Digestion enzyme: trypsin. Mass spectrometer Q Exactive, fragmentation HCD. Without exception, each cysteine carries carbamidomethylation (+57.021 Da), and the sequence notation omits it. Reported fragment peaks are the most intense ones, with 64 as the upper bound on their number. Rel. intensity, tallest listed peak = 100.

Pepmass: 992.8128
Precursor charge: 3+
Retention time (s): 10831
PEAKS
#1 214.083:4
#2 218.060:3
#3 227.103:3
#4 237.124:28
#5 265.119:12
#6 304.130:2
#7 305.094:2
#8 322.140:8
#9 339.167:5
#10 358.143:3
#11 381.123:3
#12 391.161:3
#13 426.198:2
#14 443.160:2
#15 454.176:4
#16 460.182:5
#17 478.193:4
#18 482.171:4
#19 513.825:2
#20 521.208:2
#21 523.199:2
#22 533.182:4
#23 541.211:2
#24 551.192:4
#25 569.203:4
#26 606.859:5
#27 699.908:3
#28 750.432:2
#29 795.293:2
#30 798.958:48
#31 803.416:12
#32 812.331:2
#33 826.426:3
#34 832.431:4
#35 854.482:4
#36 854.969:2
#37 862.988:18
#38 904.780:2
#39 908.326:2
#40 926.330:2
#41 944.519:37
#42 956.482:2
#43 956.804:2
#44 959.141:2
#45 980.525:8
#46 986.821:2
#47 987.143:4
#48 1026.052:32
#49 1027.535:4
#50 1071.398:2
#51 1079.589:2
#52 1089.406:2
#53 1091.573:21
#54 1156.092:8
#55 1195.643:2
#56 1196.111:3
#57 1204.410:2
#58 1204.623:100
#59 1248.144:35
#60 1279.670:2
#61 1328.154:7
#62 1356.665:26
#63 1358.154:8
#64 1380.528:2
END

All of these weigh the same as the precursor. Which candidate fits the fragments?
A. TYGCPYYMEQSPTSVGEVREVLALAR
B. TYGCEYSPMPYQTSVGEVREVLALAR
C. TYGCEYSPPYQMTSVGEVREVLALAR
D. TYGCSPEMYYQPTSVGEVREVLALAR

TYGCSPEMYYQPTSVGEVREVLALAR (D).

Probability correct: 99%
What each peak is:
int(GC) 218.060
int(PE) 227.103
a2 237.124
b2 265.119
b3-18 304.130
int(GCS) 305.094
b3 322.140
int(PEM) 358.143
int(YGC) 381.123
a4 454.176
b4 482.171
y9^2 513.825
int(PEMY) 521.208
a5 541.211
b5-18 551.192
b5 569.203
y11^2 606.859
y13^2 699.908
y14^2 750.432
b7 795.293
y15^2 798.958
int(PEMYYQ) 812.331
y16-17^2 854.482
y16^2 862.988
y24^3 904.780
b8-18 908.326
y17^2 944.519
prec-17^3 987.143
y18^2 1026.052
b9-18 1071.398
b9 1089.406
y19^2 1091.573
y20^2 1156.092
y21-17^2 1196.111
y21^2 1204.623
y22^2 1248.144
y23^2 1328.154
y24^2 1356.665
b11 1380.528